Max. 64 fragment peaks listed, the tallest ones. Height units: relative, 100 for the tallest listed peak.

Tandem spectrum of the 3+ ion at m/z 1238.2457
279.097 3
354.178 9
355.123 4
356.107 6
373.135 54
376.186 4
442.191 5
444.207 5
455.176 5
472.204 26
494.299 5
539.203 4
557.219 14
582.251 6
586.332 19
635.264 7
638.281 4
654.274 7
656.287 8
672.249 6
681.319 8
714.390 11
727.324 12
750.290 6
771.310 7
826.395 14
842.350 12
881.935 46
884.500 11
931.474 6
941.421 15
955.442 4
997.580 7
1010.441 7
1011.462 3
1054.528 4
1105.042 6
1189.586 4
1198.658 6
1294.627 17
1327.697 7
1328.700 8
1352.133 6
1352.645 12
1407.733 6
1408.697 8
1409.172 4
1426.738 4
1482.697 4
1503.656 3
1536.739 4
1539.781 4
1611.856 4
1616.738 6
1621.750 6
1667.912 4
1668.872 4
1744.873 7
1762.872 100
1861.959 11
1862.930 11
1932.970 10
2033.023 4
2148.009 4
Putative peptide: DQEVYDFIDPNTEDVAVPEEGDTHIGSFVSFLK
Match confidence: 0.90
Monoisotopic mass: 3711.7104 Da | Mass error: +1.3 ppm | Bond coverage: 15 of 32 | Order not fixed by the main ion series: D1-E3, P10-V15, P18-E19, G21-H24, G26-V29, S30-K33
Marked peaks:
- 279.097: int YD
- 355.123: b3-H2O
- 356.107: b3-NH3
- 373.135: b3
- 376.186: int DFI
- 442.191: int PNTE
- 444.207: a4
- 455.176: b4-NH3
- 472.204: b4
- 494.299: y4
- 557.219: int PNTED
- 635.264: b5
- 656.287: int PNTEDV
- 750.290: b6
- 881.935: y16(2+)
- 884.500: y8
- 931.474: y17(2+)
- 997.580: y9
- 1010.441: b8
- 1294.627: y24(2+)
- 1352.133: y25(2+)
- 1352.645: y25(2+) 13C
- 1407.733: y13
- 1408.697: y26(2+)
- 1536.739: y14
- 1744.873: y16-H2O
- 1762.872: y16
- 1861.959: y17
- 1932.970: y18

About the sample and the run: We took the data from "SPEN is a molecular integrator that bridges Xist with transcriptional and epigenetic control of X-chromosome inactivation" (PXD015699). This one is from Mus musculus. Conditions of this sample: material: nuclear extract; extract: GFP-trap immunoprecipitate. Proteolysis was carried out with trypsin. MS instrument: Q Exactive HF-X | fragmentation: HCD.